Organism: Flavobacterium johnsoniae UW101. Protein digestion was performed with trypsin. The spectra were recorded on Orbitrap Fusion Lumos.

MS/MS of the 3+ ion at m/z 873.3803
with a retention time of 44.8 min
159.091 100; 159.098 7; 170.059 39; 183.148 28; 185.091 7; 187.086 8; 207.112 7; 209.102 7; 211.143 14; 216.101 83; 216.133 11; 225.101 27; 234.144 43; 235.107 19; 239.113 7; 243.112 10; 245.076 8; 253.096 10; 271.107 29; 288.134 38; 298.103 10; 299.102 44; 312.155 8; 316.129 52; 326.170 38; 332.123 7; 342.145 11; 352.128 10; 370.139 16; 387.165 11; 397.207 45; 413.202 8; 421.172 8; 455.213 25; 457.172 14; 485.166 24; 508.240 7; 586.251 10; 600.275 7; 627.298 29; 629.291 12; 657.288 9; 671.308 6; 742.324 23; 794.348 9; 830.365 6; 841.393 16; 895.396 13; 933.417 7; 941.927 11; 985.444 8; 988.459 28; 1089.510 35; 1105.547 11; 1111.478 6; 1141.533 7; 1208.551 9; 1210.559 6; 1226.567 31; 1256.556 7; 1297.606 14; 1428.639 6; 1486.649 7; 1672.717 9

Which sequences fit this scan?
* WEADFSPIDEMAHTFVDTEYSK (confidence 0.99)

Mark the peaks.
  159.09 immonium W
  316.13 b2
  397.21 y3
  234.14 y2
  288.13 a2
  326.17 internal PID
  1089.51 y9
  1226.57 y10
  627.30 y5
  988.46 y8
  183.15 internal PI-28
  455.21 internal PIDE
  742.32 y6
  235.11 internal FS
  841.39 y7
  1297.61 y11
  211.14 internal PI
  387.17 b3
  941.93 y16^2
  216.13 y2-18
  586.25 internal PIDEM
  1672.72 y14
  1208.55 y10-18
  657.29 internal PIDEMA
  421.17 internal ADFS
  413.20 internal SPID
  245.08 internal DE
  985.44 y17^2
  239.11 internal HT
  933.42 y16-17^2
  185.09 internal SP
  209.10 internal AH
  508.24 y4-18
  207.11 internal FS-28
  1428.64 y12
  1111.48 b19^2

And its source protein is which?
Queuine tRNA-ribosyltransferase (tgt, A5FNZ0), residues 298 to 319.